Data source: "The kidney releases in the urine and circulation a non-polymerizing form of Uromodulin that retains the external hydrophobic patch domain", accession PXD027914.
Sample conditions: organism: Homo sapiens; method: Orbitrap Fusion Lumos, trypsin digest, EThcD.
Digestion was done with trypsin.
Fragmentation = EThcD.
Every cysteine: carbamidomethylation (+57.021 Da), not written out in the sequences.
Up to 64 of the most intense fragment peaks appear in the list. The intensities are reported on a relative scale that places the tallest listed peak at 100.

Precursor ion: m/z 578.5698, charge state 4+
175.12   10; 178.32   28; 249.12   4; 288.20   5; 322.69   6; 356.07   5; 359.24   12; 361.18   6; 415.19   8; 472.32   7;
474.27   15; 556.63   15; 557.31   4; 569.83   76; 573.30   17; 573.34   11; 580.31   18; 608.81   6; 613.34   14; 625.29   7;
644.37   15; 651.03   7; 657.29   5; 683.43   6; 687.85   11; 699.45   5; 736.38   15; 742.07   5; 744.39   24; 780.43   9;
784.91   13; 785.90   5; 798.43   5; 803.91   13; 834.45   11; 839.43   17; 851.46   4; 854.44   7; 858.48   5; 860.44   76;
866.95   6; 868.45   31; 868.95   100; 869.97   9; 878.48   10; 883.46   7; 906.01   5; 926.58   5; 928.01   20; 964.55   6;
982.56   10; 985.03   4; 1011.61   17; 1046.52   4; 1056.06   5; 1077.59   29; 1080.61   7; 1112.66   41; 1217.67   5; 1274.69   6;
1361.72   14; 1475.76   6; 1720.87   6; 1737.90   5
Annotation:
175.12,y1
322.69,y6++
361.18,y3
474.27,y4
556.63,b17+++
573.34,y5
580.31,b18+++
613.34,b19+++
644.37,y6
651.03,b20+++
742.07,z22+++
784.91,b16++
834.45,b17++
869.97,b18++
878.48,c18++
928.01,c19++
1056.06,z21++
1077.59,c22++
Candidate peptides:
  ALAGSHPAHLIIGSDQVAVLGER, 90%
Formula: C101H167N31O31 | Bond coverage: 8 of 22 | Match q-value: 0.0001 | Order not fixed by the main ion series: A3-Q16, G21-E22
Further peaks fit a co-eluting peptide: ETVQNLIALR, charge 2, m/z 578.84; its peaks: y2 288.20, y3 359.24, y4 472.32, y6 699.45, b7 798.43, y8 926.58, b9 982.56